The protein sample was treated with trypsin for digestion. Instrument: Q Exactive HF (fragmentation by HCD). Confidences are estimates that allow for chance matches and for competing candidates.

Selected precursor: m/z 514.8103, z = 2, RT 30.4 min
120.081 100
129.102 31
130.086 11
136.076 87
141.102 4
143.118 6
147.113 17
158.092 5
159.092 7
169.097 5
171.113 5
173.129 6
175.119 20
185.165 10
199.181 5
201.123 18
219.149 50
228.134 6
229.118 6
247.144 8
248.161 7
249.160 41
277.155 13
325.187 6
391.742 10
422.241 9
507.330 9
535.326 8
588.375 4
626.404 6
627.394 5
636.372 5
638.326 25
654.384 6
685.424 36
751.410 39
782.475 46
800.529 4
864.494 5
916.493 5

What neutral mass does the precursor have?
Result 1027.606 Da; calc: (m/z − 1.00728) × 2.

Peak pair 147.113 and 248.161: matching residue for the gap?
The match is threonine (T): gap 101.048, residue mass 101.048.

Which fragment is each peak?
| m/z | ion |
|---|---|
| 147.113 | y1 |
| 248.161 | y2 |
| 588.375 | y5 |
| 685.424 | y6 |
| 782.475 | y7 |
| 391.742 | y7^2+ |
| 247.144 | b2 |
| 129.102 | y1-18 |
| 130.086 | y1-17 |
| 864.494 | b8-18 |
| 219.149 | a2 |
| 228.134 | int LN |
| 325.187 | int PLN |
| 422.241 | int PPLN |
| 535.326 | int PPLNI |
| 636.372 | int PPLNIT |
| 120.081 | F immonium |

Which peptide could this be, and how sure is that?
FVPPLNITK
Assignment confidence: firm

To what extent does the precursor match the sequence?
The calculated m/z is 514.8106, so the error is -0.6 ppm.

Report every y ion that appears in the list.
y1, y2, y5, y6 and y7.

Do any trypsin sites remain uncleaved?
Count: 0.

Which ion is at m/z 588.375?
The annotation at m/z 588.375 is y5, which stands for the last 5 residues (LNITK), charge 1+.